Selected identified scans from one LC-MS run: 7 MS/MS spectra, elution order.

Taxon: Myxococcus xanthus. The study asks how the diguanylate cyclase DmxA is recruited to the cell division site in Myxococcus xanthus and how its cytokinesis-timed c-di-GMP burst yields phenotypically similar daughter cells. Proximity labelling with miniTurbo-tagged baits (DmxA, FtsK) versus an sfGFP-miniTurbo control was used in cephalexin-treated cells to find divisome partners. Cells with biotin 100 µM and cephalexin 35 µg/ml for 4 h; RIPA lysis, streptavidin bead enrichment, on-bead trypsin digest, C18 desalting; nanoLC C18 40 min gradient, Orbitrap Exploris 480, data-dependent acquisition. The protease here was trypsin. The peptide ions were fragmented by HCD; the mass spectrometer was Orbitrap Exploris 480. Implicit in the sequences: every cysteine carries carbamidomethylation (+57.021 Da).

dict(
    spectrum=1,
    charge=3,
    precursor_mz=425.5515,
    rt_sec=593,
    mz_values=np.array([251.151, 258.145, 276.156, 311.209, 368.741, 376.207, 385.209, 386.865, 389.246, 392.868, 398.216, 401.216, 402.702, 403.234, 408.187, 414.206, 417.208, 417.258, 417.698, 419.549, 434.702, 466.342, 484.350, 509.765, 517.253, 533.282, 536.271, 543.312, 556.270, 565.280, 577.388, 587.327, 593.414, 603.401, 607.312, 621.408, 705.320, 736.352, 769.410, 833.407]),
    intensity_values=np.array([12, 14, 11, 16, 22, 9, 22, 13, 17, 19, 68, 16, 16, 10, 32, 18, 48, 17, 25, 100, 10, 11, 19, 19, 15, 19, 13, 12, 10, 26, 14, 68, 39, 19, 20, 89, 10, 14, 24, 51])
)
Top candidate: QQGKPEAM(+15.99)LEK, probability 99%
Chemical formula: C53H91N15O19S
Explained intensity: 38%
Bonds covered: 6 of 10
Peak annotations: 258.145 y(2)-H2O, 276.156 y(2), 385.209 y(7)-CH4SO(2+), 417.208 y(7)(2+), 419.549 precursor-H2O(3+), 434.702 b(8)-H2O(2+), 509.765 y(9)(2+), 536.271 y(4), 543.312 y(5)-CH4SO, 565.280 y(10)-NH3(2+), 607.312 y(5), 736.352 y(6), 769.410 y(7)-CH4SO, 833.407 y(7)

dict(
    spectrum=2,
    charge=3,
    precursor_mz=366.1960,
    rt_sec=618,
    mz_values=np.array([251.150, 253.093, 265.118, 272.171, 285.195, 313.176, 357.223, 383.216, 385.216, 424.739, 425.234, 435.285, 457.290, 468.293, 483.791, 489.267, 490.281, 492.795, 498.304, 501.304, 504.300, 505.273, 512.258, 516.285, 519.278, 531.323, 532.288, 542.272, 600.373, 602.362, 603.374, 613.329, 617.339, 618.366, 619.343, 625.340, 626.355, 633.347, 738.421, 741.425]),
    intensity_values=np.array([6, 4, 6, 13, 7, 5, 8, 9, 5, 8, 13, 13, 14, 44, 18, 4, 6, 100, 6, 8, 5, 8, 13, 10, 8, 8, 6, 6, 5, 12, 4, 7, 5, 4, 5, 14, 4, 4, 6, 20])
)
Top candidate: TEQIIEHAR, probability 99%
Chemical formula: C46H77N15O16
Explained intensity: 16%
Bonds covered: 4 of 8
Peak annotations: 313.176 y(5)(2+), 383.216 y(3), 424.739 y(7)-H2O(2+), 425.234 y(7)-NH3(2+), 489.267 y(8)-H2O(2+), 512.258 y(4), 625.340 y(5), 738.421 y(6)

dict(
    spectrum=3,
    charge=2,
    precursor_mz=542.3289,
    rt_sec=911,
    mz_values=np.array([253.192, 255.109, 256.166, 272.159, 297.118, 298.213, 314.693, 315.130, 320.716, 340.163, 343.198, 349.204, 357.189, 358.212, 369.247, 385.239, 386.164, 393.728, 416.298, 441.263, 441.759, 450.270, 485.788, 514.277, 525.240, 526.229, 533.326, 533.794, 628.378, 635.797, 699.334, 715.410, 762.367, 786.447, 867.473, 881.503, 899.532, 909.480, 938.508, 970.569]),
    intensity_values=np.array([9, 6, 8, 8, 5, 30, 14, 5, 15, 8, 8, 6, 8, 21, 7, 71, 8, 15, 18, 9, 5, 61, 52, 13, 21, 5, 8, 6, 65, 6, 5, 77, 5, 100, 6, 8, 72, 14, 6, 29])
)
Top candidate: IALASPDKIR, probability 99%
Chemical formula: C48H86N14O14
Explained intensity: 73%
Bonds covered: 6 of 9
Peak annotations: 256.166 ALA internal, 272.159 LAS internal, 298.213 b(3), 314.693 y(5)(2+), 343.198 ALAS internal, 349.204 y(6)-H2O(2+), 358.212 y(6)(2+), 369.247 b(4), 393.728 y(7)(2+), 416.298 y(3), 441.263 y(8)-H2O(2+), 441.759 y(8)-NH3(2+), 450.270 y(8)(2+), 485.788 y(9)(2+), 533.326 precursor-H2O(2+), 628.378 y(5), 715.410 y(6), 786.447 y(7), 899.532 y(8), 970.569 y(9)

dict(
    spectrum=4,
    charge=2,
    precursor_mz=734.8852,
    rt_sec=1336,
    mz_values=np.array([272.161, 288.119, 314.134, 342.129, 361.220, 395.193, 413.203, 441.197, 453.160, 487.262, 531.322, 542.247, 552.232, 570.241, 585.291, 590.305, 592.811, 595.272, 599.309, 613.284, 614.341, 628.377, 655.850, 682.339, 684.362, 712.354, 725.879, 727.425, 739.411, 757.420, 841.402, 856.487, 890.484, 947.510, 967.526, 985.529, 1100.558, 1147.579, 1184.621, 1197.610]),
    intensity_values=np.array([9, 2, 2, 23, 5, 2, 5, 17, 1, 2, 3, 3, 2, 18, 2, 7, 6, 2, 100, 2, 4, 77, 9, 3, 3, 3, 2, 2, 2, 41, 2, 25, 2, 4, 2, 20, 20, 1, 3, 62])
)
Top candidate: TGLPDEVEPGLSVR, probability 99%
Chemical formula: C63H105N17O23
Explained intensity: 91%
Bonds covered: 10 of 13
Peak annotations: 272.161 b(3), 342.129 PDE internal, 361.220 y(3), 441.197 PDEV internal, 531.322 y(5), 570.241 PDEVE internal, 585.291 a(6), 590.305 y(11)-H2O(2+), 595.272 b(6)-H2O, 599.309 y(11)(2+), 613.284 b(6), 628.377 y(6), 655.850 y(12)(2+), 684.362 y(13)(2+), 712.354 b(7), 725.879 precursor-H2O(2+), 739.411 y(7)-H2O, 757.420 y(7), 856.487 y(8), 967.526 y(9)-H2O, 985.529 y(9), 1100.558 y(10), 1197.610 y(11)

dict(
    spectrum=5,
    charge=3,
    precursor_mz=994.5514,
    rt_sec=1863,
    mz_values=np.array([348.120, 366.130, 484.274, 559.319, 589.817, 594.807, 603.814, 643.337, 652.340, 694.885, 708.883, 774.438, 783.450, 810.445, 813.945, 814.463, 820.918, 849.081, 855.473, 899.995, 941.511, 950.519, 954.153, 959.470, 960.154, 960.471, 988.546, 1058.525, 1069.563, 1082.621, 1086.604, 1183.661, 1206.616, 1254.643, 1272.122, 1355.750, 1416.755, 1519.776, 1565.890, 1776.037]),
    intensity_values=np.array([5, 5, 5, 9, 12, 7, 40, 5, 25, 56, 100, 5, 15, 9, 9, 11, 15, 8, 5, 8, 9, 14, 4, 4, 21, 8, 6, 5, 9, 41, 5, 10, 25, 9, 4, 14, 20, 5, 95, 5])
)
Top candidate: GLAVTRPDGTTHPIPITATPVVLDAAEIR, probability 90%
Chemical formula: C132H221N37O41
Explained intensity: 74%
Bonds covered: 9 of 28
Peak annotations: 484.274 PITAT internal, 559.319 y(5), 594.807 b(12)-H2O(2+), 603.814 b(12)(2+), 643.337 b(13)-H2O(2+), 652.340 b(13)(2+), 708.883 b(14)(2+), 774.438 y(15)-H2O(2+), 783.450 y(15)(2+), 810.445 b(8), 813.945 b(16)(2+), 855.473 b(17)-H2O(2+), 899.995 b(18)(2+), 941.511 b(19)-H2O(2+), 950.519 b(19)(2+), 988.546 precursor-H2O(3+), 1069.563 b(11), 1082.621 y(10), 1086.604 y(21)(2+), 1183.661 y(11), 1206.616 b(12), 1355.750 y(13), 1416.755 b(14), 1565.890 y(15), 1776.037 y(17)

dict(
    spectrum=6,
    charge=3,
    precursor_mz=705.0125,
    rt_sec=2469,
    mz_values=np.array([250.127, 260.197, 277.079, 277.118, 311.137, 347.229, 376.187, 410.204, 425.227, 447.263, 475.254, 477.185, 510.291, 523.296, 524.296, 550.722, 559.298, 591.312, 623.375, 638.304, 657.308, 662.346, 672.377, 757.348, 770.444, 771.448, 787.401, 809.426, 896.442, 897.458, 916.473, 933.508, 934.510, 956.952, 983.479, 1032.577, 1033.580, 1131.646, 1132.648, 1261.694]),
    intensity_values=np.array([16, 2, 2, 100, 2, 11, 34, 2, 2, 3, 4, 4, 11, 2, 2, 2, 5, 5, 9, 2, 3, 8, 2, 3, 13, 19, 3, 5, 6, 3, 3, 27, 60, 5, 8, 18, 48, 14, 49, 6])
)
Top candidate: NTINTMVDQLSSFASEVTR, probability 90%
Chemical formula: C88H145N25O33S
Explained intensity: 7%
Bonds covered: 5 of 18
Peak annotations: 591.312 y(5), 657.308 b(6)-H2O, 662.346 y(6), 757.348 b(7)-NH3, 809.426 y(7), 896.442 y(8), 983.479 y(9)
Apparently also in the isolation window: FEVVYFLYSLK, 2+, precursor 704.38. Ions: 260.197 y(2), 277.118 b(2), 347.229 y(3), 376.187 b(3), 475.254 b(4), 510.291 y(4), 623.375 y(5), 770.444 y(6), 933.508 y(7), 1032.577 y(8), 1131.646 y(9)

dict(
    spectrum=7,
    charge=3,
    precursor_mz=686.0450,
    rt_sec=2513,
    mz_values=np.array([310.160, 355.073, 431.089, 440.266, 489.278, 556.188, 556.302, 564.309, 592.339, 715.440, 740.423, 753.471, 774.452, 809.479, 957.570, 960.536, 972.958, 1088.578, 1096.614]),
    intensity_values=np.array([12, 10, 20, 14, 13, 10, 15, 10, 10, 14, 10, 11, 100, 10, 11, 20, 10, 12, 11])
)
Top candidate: LSQQVLALDQWPLFELR, probability 90%
Chemical formula: C96H150N24O26
Explained intensity: 51%
Bonds covered: 6 of 16
Peak annotations: 556.302 b(5), 564.309 y(4), 740.423 b(7), 774.452 y(6), 960.536 y(7), 1088.578 y(8)